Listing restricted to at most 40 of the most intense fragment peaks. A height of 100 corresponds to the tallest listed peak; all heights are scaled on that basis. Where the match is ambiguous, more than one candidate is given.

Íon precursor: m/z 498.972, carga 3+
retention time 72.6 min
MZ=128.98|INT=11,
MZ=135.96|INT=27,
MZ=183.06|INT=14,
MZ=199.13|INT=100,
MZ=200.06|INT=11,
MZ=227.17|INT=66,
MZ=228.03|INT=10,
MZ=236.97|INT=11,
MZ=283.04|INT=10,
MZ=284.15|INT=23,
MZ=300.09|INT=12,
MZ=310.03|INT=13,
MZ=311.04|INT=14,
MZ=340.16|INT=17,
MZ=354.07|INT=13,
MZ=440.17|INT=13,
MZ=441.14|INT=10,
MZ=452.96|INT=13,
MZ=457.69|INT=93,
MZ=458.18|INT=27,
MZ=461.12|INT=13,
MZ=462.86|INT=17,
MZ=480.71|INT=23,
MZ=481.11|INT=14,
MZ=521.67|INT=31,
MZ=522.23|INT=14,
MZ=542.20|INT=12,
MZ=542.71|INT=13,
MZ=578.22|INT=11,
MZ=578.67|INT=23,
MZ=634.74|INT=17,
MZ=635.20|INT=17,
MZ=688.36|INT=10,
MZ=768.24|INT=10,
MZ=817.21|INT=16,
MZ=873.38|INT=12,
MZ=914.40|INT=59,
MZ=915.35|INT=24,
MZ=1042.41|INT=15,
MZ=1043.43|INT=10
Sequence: LILLGAPGAGKGTQAK
Reliability: 0.90
Other candidates: none
PTMs: none | Calculated monoisotopic mass: 1493.8930 Da | Share of listed intensity explained: 56% | Bond coverage: 5 of 15 | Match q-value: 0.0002 | Species: Cupriavidus necator | Measured neutral mass: 1493.894 Da | Stretches of unproven order: G5-A6, G8-K16
Peak identities: 128.98 is y1-H2O; 199.13 is a2; 227.17 is b2; 340.16 is b3; 457.69 is y10^2; 521.67 is y12^2; 578.67 is y13^2; 635.20 is y14^2; 817.21 is y9; 914.40 is y10; 915.35 is y10 iso1; 1042.41 is y12; 1043.43 is y12 iso1

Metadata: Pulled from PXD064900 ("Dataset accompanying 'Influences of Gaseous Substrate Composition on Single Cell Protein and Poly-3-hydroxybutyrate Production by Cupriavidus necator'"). The biological material was derived from Cupriavidus necator H16. The sample: strain: H16 (ATCC 17699); material: cell pellet; medium: defined minimal medium DSM 55 modified. Peptides were generated by digestion with trypsin. For these measurements the instrument was Orbitrap Fusion Lumos. Fragment m/z values are accurate only to about 0.5.